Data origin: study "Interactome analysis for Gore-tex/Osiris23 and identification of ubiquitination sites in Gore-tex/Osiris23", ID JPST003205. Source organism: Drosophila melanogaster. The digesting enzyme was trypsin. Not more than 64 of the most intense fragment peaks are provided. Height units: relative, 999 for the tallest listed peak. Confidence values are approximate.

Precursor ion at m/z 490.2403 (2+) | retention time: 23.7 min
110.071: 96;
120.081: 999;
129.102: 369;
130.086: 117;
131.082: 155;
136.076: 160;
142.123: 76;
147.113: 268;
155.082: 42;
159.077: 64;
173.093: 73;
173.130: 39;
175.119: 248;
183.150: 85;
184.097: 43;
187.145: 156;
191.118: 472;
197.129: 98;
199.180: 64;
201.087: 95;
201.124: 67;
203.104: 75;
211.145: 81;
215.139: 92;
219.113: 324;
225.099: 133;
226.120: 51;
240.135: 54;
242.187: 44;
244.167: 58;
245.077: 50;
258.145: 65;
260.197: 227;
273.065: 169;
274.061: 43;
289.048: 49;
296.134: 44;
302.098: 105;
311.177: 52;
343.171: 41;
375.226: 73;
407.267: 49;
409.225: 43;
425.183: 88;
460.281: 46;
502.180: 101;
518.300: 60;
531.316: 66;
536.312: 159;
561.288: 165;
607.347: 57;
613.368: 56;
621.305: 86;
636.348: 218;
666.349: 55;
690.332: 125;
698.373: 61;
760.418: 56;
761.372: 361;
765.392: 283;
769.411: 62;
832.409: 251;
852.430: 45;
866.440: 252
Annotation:
y1 +K: 147.113
y2 +L: 260.197
y3 +D: 375.226
y5 +AD: 561.288
y6 +E: 690.332
y7 +A: 761.372
y8 +A: 832.409
b2 +FA: 219.113
y1-H2O: 129.102
y1-NH3: 130.086
y2-H2O: 242.187
a2: 191.118
internal AE-CO: 173.093
internal AE: 201.087
internal ADD: 302.098
immonium F: 120.081
Best hit: FAAEADDLK (almost certain)
Calculated monoisotopic mass: 978.4658 Da
Intensity explained: 49%
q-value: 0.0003
Protein: Karst, isoform E (kst, A8JNJ6)
Taxon: Drosophila melanogaster
Precursor neutral mass: 978.466 Da